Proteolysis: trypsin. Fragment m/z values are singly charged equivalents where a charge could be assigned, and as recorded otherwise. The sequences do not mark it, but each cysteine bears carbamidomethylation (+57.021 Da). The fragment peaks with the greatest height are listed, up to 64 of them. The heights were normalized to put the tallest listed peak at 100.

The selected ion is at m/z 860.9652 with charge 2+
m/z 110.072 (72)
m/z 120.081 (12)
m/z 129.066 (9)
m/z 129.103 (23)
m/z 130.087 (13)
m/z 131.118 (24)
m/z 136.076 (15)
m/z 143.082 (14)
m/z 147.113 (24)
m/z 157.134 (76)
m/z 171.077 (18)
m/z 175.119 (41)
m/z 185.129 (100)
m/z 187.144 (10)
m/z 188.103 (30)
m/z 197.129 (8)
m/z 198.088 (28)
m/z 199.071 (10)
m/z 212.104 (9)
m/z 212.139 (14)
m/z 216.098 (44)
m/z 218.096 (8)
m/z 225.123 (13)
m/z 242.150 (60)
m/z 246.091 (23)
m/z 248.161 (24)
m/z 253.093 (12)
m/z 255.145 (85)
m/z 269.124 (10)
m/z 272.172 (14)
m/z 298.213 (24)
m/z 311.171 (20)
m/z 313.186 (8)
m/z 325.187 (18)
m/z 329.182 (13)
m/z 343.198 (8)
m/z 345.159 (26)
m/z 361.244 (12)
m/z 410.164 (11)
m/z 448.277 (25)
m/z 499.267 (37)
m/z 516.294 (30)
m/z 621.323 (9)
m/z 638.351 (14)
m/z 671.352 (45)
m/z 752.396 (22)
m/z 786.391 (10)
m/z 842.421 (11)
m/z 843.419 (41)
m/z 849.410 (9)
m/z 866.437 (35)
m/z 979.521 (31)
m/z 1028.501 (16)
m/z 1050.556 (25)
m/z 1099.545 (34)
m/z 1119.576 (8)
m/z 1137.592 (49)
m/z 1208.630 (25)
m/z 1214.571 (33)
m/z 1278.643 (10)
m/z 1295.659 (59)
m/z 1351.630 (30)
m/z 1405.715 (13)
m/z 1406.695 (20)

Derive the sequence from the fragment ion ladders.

Precursor m/z 860.9652, charge 2+, neutral mass 1719.916 Da.

y ions read from the C-terminal end; the starting point is water plus a proton (19.018):
y1 147.113: +128.095 = K
y2 248.161: +101.048 = T
y3 361.244: +113.083 = L/I
y4 448.277: +87.033 = S
y5 638.351: +190.074 = W(+3.99)
y6 752.396: +114.045 = N
y7 866.437: +114.041 = N
y8 979.521: +113.084 = L/I
y9 1050.556: +71.035 = A
y10 1137.592: +87.036 = S
y11 1208.630: +71.038 = A
y12 1295.659: +87.029 = S
Difference between MH+ and the last y ion: 425.26 = an unread stretch

Here is the b series, read from the N-terminus and starting from a proton (1.007):
b2 185.129: +184.122 = a gap that may be A + L/I (this step gives no order)
b3 298.213: +113.084 = L/I

The complement of y 1295.659 lies 128.06 from b 298.213: Q

What the steps support is [184.122]LQSASALNNW(kyn)SLTK; they leave the rest open. Each L may be isoleucine.

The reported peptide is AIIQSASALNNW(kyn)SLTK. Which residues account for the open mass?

AI weighs 184.121, for the gap of 184.122.
Its calculated mass is 1719.916 Da, and the precursor gives 1719.916.

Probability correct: 0.90
Explained peaks: y(1) at 147.113, y(2) at 248.161, y(3) at 361.244, y(4) at 448.277, y(5) at 638.351, y(6) at 752.396, y(7) at 866.437, y(8) at 979.521, y(9) at 1050.556, y(10) at 1137.592, y(11) at 1208.630, y(12) at 1295.659, b(2) at 185.129, b(3) at 298.213, y(1)-18 at 129.103, y(1)-17 at 130.087, y(5)-17 at 621.323, y(7)-17 at 849.410, y(10)-18 at 1119.576, y(12)-17 at 1278.643, y(13)-18 at 1405.715, y(13)-17 at 1406.695, a(2) at 157.134, internal IQS-18 at 311.171, internal IQS at 329.182, internal ASAL at 343.198